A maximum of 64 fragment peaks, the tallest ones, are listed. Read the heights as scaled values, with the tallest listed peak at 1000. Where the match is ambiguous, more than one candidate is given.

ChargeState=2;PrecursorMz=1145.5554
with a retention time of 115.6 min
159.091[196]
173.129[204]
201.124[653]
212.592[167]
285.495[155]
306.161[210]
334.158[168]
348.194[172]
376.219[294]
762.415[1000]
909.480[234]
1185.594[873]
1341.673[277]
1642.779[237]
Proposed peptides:
1. TVFWNGPM(+15.99)GVFEFPAFAAGTK [strong, 90%]
Mods: oxidation on M8; Theoretical neutral mass: 2289.0929 Da; Bond coverage: 8 of 20
Peak identities:
- immonium W, 159.091
- a(2), 173.129
- b(2), 201.124
- internal FW-28, 306.161
- internal FW, 334.158
- b(3), 348.194
- y(4), 376.219
- y(8), 762.415
- y(9), 909.480
- y(11), 1185.594
- y(13), 1341.673
- y(16), 1642.779

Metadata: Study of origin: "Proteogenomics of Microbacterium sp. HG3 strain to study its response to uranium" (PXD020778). Sampled organism(s): Microbacterium sp. Peptides were produced with trypsin as the protease. The peptides were measured on Q Exactive HF.